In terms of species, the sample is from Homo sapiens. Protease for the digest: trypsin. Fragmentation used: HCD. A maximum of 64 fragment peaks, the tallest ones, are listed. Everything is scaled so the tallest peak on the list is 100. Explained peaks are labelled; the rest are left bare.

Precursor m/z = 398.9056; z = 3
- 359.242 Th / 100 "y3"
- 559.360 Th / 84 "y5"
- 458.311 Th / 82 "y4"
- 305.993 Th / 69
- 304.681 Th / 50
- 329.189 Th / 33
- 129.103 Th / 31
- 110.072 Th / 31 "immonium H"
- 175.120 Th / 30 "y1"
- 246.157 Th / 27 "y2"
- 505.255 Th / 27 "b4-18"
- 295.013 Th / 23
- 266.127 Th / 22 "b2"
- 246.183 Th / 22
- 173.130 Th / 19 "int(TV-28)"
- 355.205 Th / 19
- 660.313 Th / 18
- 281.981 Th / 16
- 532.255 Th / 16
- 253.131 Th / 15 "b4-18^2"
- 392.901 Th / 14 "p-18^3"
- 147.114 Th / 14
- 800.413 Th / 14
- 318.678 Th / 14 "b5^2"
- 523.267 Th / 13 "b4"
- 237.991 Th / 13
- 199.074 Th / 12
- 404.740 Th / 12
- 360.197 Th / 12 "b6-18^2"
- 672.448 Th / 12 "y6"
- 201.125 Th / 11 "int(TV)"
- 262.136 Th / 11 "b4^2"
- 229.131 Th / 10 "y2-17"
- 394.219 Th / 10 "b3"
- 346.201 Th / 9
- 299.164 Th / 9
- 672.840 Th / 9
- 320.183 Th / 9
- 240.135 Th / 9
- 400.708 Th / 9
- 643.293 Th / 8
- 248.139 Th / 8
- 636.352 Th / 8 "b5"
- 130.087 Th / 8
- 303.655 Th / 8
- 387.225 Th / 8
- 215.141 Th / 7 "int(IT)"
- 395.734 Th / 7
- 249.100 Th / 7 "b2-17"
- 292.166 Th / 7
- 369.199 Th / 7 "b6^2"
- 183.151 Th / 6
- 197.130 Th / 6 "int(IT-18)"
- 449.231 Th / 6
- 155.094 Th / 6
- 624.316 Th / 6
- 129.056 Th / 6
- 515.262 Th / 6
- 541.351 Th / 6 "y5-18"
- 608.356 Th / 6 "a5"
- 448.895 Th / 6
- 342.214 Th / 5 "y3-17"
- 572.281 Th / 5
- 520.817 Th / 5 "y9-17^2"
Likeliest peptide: HQKEITVIAR
Probability correct: 0.99
Chemical formula: C52H91N17O15 | Precursor mass error: +5.8 ppm | Organism: Homo sapiens | Residues whose order the peaks leave open: H1-Q2